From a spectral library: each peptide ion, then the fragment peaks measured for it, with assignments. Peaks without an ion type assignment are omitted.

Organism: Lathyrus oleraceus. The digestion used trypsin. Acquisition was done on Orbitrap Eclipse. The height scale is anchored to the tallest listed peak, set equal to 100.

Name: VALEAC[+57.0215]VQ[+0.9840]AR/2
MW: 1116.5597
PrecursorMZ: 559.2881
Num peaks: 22
84.044 3 imm E-H2O
86.095 16 imm L/I
143.117 32 a2+
157.132 11 int. AL-CO
171.111 33 b2+
175.118 11 y1+
185.127 6 int. AL
215.138 19 int. LE-CO
243.133 19 int. LE
246.155 17 y2+
284.196 10 b3+
300.153 4 int. VQ[+0.9840]A
314.170 8 int. ALE
375.199 9 y3+
385.206 5 int. ALEA
474.262 9 y4+
634.299 41 y5+
705.337 100 y6+
816.366 11 y7-H2O+
834.380 86 y7+
947.464 59 y8+
1018.501 24 y9+
Confidence: very strong

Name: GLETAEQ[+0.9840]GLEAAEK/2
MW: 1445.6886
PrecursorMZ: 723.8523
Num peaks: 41
102.054 8 imm E
129.101 12 y1-H2O+
130.085 6 y1-NH3+
143.117 100 a2+
145.097 6 int. TA-CO
147.112 11 y1+
171.112 34 b2+
173.091 7 int. TA
201.086 10 int. AE
213.086 16 int. ET-H2O
231.097 6 int. ET
243.134 5 int. LE
258.144 10 y2-H2O+
276.155 11 y2+
300.155 16 b3+
347.192 19 y3+
373.208 19 a4+
383.192 14 b4-H2O+
401.202 10 b4+
418.229 39 y4+
429.199 5 int. EQ[+0.9840]GL
454.230 12 b5-H2O+
472.238 7 b5+
529.263 6 y5-H2O+
547.272 30 y5+
565.268 7 y11-H2O++
583.272 10 b6-H2O+
601.282 6 b6+
660.355 13 y6+
712.314 6 b7-H2O+
714.847 12 precursor-H2O++
717.378 75 y7+
828.409 14 y8-H2O+
846.421 61 y8+
957.450 15 y9-H2O+
975.463 86 y9+
1046.501 70 y10+
1129.539 5 y11-H2O+
1147.550 68 y11+
1258.583 7 y12-H2O+
1276.593 13 y12+
Confidence: very strong

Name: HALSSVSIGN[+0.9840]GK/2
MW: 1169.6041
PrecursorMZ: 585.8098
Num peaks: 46
84.080 4 imm K-NH3
86.096 2 imm L/I
110.071 61 imm H
129.102 11 y1-H2O+
130.086 5 y1-NH3+
147.113 8 y1+
181.108 35 a2+
186.124 5 y2-H2O+
187.108 3 y2-NH3+
204.134 48 y2+
209.103 100 b2+
301.151 4 y3-H2O+
304.177 29 b3-H2O+
319.162 23 y3+
322.188 16 b3+
343.162 3 int. IGN[+0.9840]G
358.173 7 y4-H2O+
361.172 2 int. SSVS
376.183 45 y4+
391.210 5 b4-H2O+
409.220 7 b4+
478.242 6 b5-H2O+
489.267 11 y5+
496.252 5 b5+
558.289 4 y6-H2O+
567.325 3 a6+
576.300 23 y6+
576.805 29 precursor-H2O++
595.320 8 b6+
664.342 11 b7-H2O+
675.367 7 y7+
682.352 12 b7+
762.399 11 y8+
767.443 2 a8+
777.426 8 b8-H2O+
795.435 4 b8+
831.427 6 y9-H2O+
834.446 3 b9-H2O+
849.431 35 y9+
852.457 6 b9+
944.504 8 y10-H2O+
949.474 3 b10-H2O+
962.514 58 y10+
967.484 14 b10+
1015.542 5 y11-H2O+
1033.552 29 y11+
Confidence: very strong

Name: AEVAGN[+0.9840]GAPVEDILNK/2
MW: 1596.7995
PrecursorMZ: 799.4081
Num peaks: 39
129.102 3 y1-H2O+
143.118 4 int. VA-CO
147.113 3 y1+
171.113 4 int. VA
173.092 23 a2+
201.087 49 b2+
228.135 3 int. LN
244.093 4 int. AGN[+0.9840]
261.156 10 y2+
272.161 3 a3+
282.145 3 b3-H2O+
300.156 35 b3+
301.115 4 int. AGN[+0.9840]G
326.172 8 int. PVE
343.162 7 int. VAGN[+0.9840]
371.193 6 b4+
374.241 11 y3+
428.214 3 b5+
441.199 16 int. PVED
464.262 6 y8++
487.325 9 y4+
543.243 3 b6+
554.283 10 int. PVEDI
582.253 3 b7-H2O+
600.266 4 b7+
602.352 10 y5+
643.305 3 a8+
653.293 4 b8-H2O+
667.367 8 int. PVEDIL
671.302 6 b8+
731.395 11 y6+
830.462 3 y7+
927.515 100 y8+
998.553 10 y9+
1055.573 33 y10+
1170.601 17 y11+
1227.622 42 y12+
1298.659 30 y13+
1397.726 3 y14+
Confidence: very strong